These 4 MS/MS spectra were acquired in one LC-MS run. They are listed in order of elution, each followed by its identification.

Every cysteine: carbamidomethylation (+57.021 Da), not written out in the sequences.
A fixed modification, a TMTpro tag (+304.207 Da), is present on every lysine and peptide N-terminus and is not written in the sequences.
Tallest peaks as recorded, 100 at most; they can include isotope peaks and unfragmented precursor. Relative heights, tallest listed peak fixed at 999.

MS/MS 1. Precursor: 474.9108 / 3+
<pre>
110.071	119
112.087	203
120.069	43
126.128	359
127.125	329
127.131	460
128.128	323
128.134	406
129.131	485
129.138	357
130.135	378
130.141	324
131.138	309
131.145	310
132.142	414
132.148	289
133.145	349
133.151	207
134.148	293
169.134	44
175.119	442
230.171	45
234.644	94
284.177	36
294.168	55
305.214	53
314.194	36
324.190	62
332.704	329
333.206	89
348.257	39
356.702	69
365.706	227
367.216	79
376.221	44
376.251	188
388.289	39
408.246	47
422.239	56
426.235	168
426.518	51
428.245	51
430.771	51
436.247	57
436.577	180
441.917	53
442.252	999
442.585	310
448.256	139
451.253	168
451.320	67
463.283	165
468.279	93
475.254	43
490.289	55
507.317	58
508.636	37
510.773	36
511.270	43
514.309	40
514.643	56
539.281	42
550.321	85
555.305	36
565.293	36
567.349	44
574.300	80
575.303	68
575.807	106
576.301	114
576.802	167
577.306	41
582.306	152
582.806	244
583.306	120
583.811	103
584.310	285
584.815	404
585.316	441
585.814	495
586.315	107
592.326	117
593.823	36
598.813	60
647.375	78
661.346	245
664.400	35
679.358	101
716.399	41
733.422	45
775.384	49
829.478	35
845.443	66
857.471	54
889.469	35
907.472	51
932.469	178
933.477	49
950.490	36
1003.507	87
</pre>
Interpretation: ASES[Phospho]PVHRR [high, 99%]
Calculated mass: 1421.7101 Da
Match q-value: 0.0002
Protein's organism: Homo sapiens
What each peak is: 442.252 parent-H3PO4³⁺ | 129.131 reporter ion | 127.131 reporter ion | 175.119 y1 | 132.142 reporter ion | 128.134 reporter ion | 130.135 reporter ion | 126.128 reporter ion | 129.138 reporter ion | 133.145 reporter ion | 332.704 y5²⁺ | 127.125 reporter ion | 130.141 reporter ion | 128.128 reporter ion | 442.585 parent-H3PO4³⁺ isotope | 131.145 reporter ion | 131.138 reporter ion | 134.148 reporter ion | 132.148 reporter ion | 661.346 b4-H3PO4 | 133.151 reporter ion | 112.087 immonium R-NH3 | 376.251 b1 | 451.253 y3-NH3 | 463.283 b2 | 110.071 immonium H | 592.326 b3 | 234.644 y3²⁺ | 468.279 y3 | 333.206 y5²⁺ isotope | 550.321 y4-NH3 | 367.216 y6-H3PO4²⁺ | 647.375 y5-NH3 | 324.190 y5-NH3²⁺ | 490.289 internal PVHR | 857.471 b6-H3PO4 | 305.214 whole tag | 733.422 y6-H3PO4 | 567.349 y4 | 348.257 a1 | 314.194 y2-NH3 | 284.177 y4²⁺ | 664.400 y5

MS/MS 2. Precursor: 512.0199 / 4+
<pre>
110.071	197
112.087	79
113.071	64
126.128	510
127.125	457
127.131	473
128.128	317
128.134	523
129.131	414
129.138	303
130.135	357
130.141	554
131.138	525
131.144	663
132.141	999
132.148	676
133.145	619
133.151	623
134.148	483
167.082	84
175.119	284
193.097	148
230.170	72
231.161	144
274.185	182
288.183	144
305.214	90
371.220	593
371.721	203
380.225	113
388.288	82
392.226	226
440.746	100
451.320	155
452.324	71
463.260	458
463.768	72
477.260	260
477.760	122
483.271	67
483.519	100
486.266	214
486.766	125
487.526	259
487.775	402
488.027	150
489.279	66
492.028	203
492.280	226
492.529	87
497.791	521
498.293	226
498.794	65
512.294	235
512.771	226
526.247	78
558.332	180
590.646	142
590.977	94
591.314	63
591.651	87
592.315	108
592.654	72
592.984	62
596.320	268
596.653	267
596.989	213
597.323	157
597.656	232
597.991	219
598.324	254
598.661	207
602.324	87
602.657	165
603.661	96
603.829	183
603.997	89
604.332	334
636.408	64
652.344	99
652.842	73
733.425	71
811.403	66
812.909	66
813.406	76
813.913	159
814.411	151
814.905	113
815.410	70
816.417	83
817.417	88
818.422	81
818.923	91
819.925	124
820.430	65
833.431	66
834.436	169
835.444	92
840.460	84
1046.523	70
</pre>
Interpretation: RNPS[Phospho]PDHSYKR [high, 98%]
Calculated mass: 2044.0501 Da
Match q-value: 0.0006
Protein's organism: Homo sapiens
What each peak is: 132.141 reporter ion | 132.148 reporter ion | 131.144 reporter ion | 133.151 reporter ion | 133.145 reporter ion | 371.220 b4-H3PO4²⁺ | 130.141 reporter ion | 131.138 reporter ion | 128.134 reporter ion | 497.791 y5²⁺ | 126.128 reporter ion | 134.148 reporter ion | 127.131 reporter ion | 127.125 reporter ion | 129.131 reporter ion | 487.775 parent-H3PO4⁴⁺ isotope | 130.135 reporter ion | 128.128 reporter ion | 129.138 reporter ion | 175.119 y1 | 477.260 b6-H3PO4²⁺ | 487.526 parent-H3PO4⁴⁺ | 498.293 y5²⁺ isotope | 371.721 b4-H3PO4²⁺ isotope | 110.071 immonium H | 603.829 y7²⁺ | 558.332 b2-NH3 | 488.027 parent-H3PO4⁴⁺ 2nd isotope | 231.161 b1²⁺ | 288.183 b2²⁺ | 477.760 b6-H3PO4²⁺ isotope | 305.214 whole tag | 112.087 immonium R-NH3 | 526.247 b6²⁺ | 489.279 y5-NH3²⁺ | 498.794 y5²⁺ 2nd isotope

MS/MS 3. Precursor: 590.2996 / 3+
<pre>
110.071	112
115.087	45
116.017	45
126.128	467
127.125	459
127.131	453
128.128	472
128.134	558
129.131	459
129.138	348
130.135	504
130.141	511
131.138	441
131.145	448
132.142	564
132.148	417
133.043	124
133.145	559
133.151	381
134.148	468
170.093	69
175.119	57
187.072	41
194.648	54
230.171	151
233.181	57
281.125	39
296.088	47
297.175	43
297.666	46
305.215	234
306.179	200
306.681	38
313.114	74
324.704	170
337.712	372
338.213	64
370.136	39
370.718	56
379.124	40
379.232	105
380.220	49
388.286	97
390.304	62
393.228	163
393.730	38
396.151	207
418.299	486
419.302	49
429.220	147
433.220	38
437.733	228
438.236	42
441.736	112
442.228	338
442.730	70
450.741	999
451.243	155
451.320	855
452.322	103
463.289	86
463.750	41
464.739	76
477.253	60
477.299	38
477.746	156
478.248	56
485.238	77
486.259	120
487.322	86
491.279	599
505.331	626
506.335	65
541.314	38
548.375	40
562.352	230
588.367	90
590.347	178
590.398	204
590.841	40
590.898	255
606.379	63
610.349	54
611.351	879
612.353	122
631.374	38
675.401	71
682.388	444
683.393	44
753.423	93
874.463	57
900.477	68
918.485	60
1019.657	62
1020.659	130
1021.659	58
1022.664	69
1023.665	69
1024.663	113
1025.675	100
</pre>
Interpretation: LSTS[Phospho]QDAACK [high, 98%]
Calculated mass: 1767.8723 Da
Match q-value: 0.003
Protein's organism: Homo sapiens
What each peak is: 611.351 y2 | 451.320 y1 | 505.331 b2 | 132.142 reporter ion | 133.145 reporter ion | 128.134 reporter ion | 130.141 reporter ion | 130.135 reporter ion | 418.299 b1 | 128.128 reporter ion | 134.148 reporter ion | 126.128 reporter ion | 127.125 reporter ion | 129.131 reporter ion | 127.131 reporter ion | 131.145 reporter ion | 682.388 y3 | 131.138 reporter ion | 132.148 reporter ion | 133.151 reporter ion | 129.138 reporter ion | 305.215 whole tag | 306.179 y2²⁺ | 133.043 immonium C(cam) | 612.353 y2 isotope | 452.322 y1 isotope | 753.423 y4 | 588.367 b3-H2O | 487.322 b2-H2O | 675.401 b4-H3PO4 | 506.335 b2 isotope | 606.379 b3 | 390.304 a1 | 918.485 b6-H3PO4 | 419.302 b1 isotope | 297.666 y2-NH3²⁺ | 683.393 y3 isotope | 306.681 y2²⁺ isotope

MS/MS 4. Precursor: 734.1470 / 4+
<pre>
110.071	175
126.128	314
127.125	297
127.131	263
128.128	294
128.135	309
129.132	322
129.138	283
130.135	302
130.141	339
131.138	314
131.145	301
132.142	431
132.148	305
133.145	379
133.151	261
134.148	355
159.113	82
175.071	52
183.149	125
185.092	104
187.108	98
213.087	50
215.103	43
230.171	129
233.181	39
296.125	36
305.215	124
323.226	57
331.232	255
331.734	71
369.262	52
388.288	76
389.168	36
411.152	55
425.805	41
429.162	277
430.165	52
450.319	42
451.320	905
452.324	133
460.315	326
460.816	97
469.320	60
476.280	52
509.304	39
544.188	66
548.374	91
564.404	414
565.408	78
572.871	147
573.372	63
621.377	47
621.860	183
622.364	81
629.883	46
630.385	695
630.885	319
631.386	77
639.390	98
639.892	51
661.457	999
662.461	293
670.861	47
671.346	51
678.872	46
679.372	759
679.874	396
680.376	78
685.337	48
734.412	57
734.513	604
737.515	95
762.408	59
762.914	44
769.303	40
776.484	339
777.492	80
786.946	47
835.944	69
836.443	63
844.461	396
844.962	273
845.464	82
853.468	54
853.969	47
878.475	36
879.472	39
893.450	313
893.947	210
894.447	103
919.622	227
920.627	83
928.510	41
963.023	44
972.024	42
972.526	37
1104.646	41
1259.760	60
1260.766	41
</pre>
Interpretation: KLS[Phospho]PQDPSEDVSSVDPLK [high, 99%]
Calculated mass: 2932.5616 Da
Protein's organism: Homo sapiens
What each peak is: 661.457 y3 | 451.320 y1 | 679.372 b6²⁺ | 630.385 b6-H3PO4²⁺ | 132.142 reporter ion | 564.404 y2 | 844.461 b10-H3PO4²⁺ | 679.874 b6²⁺ isotope | 133.145 reporter ion | 134.148 reporter ion | 776.484 y4 | 130.141 reporter ion | 460.315 b3-H3PO4²⁺ | 129.132 reporter ion | 630.885 b6-H3PO4²⁺ isotope | 131.138 reporter ion | 126.128 reporter ion | 893.450 b10²⁺ | 128.135 reporter ion | 132.148 reporter ion | 130.135 reporter ion | 131.145 reporter ion | 127.125 reporter ion | 128.128 reporter ion | 662.461 y3 isotope | 129.138 reporter ion | 429.162 internal DPSE | 844.962 b10-H3PO4²⁺ isotope | 127.131 reporter ion | 133.151 reporter ion | 331.232 y3²⁺ | 919.622 b3-H3PO4 | 893.947 b10²⁺ isotope | 621.860 b5²⁺ | 572.871 b5-H3PO4²⁺ | 452.324 y1 isotope | 305.215 whole tag | 185.092 internal PS | 894.447 b10²⁺ 2nd isotope | 187.108 internal VS | 460.816 b3-H3PO4²⁺ isotope | 737.515 b1 | 920.627 b3-H3PO4 isotope | 845.464 b10-H3PO4²⁺ 2nd isotope | 159.113 internal VS-CO | 622.364 b5²⁺ isotope | 777.492 y4 isotope | 565.408 y2 isotope | 680.376 b6²⁺ 2nd isotope | 631.386 b6-H3PO4²⁺ 2nd isotope | 331.734 y3²⁺ isotope | 835.944 b9²⁺ | 573.372 b5-H3PO4²⁺ isotope | 836.443 b9²⁺ isotope | 1259.760 b6-H3PO4 | 762.408 b8-H2O²⁺ | 175.071 internal SS | 369.262 b1²⁺ | 430.165 internal DPSE isotope | 213.087 internal DP | 786.946 b9-H3PO4²⁺ | 670.861 b6-NH3²⁺ | 762.914 b8-H2O²⁺ isotope | 215.103 internal DV | 1260.766 b6-H3PO4 isotope | 425.805 b2²⁺ | 509.304 b3²⁺ | 389.168 internal DVSS

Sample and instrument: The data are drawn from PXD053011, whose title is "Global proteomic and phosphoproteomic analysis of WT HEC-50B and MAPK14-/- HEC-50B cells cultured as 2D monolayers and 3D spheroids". Sample origin: Homo sapiens. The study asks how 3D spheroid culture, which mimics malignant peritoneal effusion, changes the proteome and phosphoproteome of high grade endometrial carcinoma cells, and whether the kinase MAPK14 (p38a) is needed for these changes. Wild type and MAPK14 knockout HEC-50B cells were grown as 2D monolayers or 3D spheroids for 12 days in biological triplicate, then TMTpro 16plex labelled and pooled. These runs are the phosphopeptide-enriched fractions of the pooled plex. The sample: strain: HEC-50B; material: cells; time: 12 days culture; extract: phosphopeptides (Fe-NTA enrichment); mixed conditions: wild type and MAPK14 knockout, 2D monolayer and 3D spheroid; fraction: 4. The peptides result from digestion with trypsin. The peptide ions were fragmented by HCD; the mass spectrometer was Orbitrap Exploris 480.